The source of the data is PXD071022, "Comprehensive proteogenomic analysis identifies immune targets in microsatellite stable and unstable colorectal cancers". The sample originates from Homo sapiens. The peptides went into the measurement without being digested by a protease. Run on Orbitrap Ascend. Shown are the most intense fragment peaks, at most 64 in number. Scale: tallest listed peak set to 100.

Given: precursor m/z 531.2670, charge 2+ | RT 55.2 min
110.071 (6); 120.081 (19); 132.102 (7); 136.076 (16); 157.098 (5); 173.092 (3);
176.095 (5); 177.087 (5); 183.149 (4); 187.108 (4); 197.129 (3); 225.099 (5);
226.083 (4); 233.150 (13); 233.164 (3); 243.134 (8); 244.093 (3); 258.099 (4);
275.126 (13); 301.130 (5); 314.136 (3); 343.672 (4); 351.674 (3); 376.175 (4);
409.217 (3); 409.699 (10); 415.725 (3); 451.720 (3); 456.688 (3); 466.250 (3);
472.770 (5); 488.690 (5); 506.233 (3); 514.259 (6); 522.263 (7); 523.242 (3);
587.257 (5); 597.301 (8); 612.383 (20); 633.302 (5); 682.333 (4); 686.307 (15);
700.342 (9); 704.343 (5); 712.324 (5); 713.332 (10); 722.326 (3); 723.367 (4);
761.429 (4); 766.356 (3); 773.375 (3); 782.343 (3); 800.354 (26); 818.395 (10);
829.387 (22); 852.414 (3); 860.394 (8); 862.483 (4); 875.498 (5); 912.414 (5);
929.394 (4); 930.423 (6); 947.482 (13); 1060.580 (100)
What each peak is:
| m/z | ion |
|---|---|
| 110.07 | Imm-H |
| 132.10 | y1 |
| 136.08 | Imm-Y |
| 233.15 | y2 |
| 301.13 | b2 |
| 522.26 | prec-H2O^2 |
| 587.26 | b5 |
| 682.33 | b6-H2O |
| 700.34 | b6 |
| 829.39 | b7 |
| 912.41 | b8-H2O |
Call: YHGQTLETL
Est. probability: 99%
Chemical formula: C47H72N12O16; Theoretical neutral mass: 1060.5189 Da; Bond coverage: 5 of 8; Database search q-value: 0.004; Source protein: Transforming growth factor-beta-induced protein ig-h3 (TGFBI, Q15582); Precursor neutral mass: 1060.519 Da; Order not fixed by the main ion series: Y1-H2, G3-T5